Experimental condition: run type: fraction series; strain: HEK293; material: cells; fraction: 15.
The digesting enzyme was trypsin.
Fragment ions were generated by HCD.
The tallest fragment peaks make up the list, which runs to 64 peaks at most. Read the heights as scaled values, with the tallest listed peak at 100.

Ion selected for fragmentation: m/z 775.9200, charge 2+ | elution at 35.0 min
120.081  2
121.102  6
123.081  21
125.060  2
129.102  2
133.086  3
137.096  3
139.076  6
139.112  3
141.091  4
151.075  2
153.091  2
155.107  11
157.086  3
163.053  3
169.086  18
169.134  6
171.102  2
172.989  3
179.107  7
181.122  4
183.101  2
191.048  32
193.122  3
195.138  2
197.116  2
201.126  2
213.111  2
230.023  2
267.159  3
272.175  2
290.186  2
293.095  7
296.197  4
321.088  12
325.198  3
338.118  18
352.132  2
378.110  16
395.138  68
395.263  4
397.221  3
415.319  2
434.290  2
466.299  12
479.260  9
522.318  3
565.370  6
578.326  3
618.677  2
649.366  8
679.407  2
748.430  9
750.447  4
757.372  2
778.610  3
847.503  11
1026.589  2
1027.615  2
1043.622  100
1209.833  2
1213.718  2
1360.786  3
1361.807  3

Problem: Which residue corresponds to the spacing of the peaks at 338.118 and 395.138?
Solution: The spacing of 57.020 matches glycine (G), whose residue mass is 57.021.

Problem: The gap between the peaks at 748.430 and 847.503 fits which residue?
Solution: The spacing of 99.073 matches valine (V), whose residue mass is 99.068.

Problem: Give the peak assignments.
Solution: 479.260 (y4) | 578.326 (y5 +V) | 649.366 (y6 +A) | 748.430 (y7 +V) | 847.503 (y8 +V) | 1043.622 (y10 +PV) | 522.318 (y10++) | 1213.718 (y12 +GI) | 1360.786 (y13 +F) | 191.048 (b1 +[+43.0058]-M[+15.9949]) | 338.118 (b2 +F) | 395.138 (b3 +G) | 129.102 (y1-H2O) | 1026.589 (y10-NH3) | 163.053 (a1) | 296.197 (internal PVV) | 395.263 (internal PVVV) | 466.299 (internal PVVVA) | 565.370 (internal PVVVAV) | 120.081 (imm(F))

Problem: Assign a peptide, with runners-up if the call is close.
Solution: [+43.0058]-M[+15.9949]FGIPVVVAVNAFK [99%]

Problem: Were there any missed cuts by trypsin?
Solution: Zero missed sites.